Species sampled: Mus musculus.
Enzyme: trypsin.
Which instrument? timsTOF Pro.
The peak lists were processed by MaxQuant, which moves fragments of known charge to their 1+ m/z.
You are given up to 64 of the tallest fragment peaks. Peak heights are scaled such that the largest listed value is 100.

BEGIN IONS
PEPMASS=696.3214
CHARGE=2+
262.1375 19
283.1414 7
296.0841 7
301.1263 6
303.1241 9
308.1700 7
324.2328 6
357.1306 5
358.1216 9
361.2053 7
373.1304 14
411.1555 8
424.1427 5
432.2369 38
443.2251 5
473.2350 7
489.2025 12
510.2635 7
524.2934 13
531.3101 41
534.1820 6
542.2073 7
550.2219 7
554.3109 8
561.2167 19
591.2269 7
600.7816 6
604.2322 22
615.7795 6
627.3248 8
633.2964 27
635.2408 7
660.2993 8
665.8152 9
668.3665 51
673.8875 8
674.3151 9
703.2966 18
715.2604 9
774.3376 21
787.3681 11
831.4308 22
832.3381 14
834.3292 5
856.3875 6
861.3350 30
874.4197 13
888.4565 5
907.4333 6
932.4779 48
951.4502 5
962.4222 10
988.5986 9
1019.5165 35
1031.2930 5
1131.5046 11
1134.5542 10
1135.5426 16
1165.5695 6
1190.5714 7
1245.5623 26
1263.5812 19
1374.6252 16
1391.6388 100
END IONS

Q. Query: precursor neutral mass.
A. The expression (m/z − 1.00728) × 2 evaluates to 1390.628 Da.

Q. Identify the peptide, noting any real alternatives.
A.
1. GAEDSTYHVAVDK (99%)

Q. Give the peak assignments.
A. y2 262.1375, int. YH 301.1263, int. HVA 308.1700, y3 361.2053, b4 373.1304, y4 432.2369, int. STYH 489.2025, y9 2+ 510.2635, y5 531.3101, b6 561.2167, y6 668.3665, y7 831.4308, b8 861.3350, y8 932.4779, y9 1019.5165, y10 1134.5542, y11-H2O 1245.5623, y11 1263.5812, prec 1391.6388

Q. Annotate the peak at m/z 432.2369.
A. Ion y4 is the peak at m/z 432.2369: the last 4 residues (AVDK), charge 1+.

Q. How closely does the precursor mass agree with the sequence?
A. The theoretical value, m/z 696.3255, yields a relative error of -5.9 ppm.

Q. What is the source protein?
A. Leukemia inhibitory factor receptor (Lifr, P42703), residues 481 to 493.

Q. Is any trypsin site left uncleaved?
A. None present.